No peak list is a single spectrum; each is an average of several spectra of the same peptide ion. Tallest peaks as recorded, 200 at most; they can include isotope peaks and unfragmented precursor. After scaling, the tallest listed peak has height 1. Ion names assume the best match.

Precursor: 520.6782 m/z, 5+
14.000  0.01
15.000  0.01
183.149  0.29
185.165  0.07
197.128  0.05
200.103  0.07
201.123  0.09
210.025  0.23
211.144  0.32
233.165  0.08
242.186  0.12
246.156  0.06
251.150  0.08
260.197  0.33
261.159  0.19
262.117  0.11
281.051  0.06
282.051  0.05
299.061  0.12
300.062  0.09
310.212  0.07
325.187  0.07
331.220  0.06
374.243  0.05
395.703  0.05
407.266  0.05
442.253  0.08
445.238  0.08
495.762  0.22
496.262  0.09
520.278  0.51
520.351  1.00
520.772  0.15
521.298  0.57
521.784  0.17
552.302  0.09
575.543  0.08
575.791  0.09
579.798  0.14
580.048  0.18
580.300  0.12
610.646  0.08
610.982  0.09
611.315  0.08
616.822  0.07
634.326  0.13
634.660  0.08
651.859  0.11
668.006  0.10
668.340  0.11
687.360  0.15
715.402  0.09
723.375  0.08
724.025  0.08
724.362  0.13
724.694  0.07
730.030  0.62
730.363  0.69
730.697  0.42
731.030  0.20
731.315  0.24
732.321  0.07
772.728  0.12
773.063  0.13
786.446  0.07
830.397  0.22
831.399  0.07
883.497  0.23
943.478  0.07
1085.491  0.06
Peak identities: 331.22 y2 +RR | 395.70 y6(2+) | 445.24 y7(2+) +V | 495.76 y8(2+) +T | 552.30 y9(2+) +I | 616.82 y10(2+) +E | 610.65 y15(3+) | 634.33 y16(3+) +A | 668.01 y17(3+) +T | 730.03 y19(3+) +GE | 772.73 y20(3+) +K | 442.25 y3-18 | 496.26 y8(2+) iso1 | 610.98 y15(3+) iso1 | 611.32 y15(3+) iso2 | 634.66 y16(3+) iso1 | 668.34 y17(3+) iso1 | 730.36 y19(3+) iso1 | 730.70 y19(3+) iso2 | 731.03 y19(3+) iso3 | 773.06 y20(3+) iso1
Shortlist:
1. AVIKGETATRPQDEITVQMAERR (prob. 0.99)
Modifications: none
Elemental formula: C108H187N35O37S
Share of listed intensity explained: 33%
Cleavages seen: 11 of 22
Protein: Exoribonuclease 2 (rnb, P30850)
Protein positions: 513-535
Taxon: Escherichia coli
Residues the ladder does not order: A1-I3, G5-E6, T9-D13, Q18-E21

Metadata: The material is from Escherichia coli. Fragmentation was done with HCD.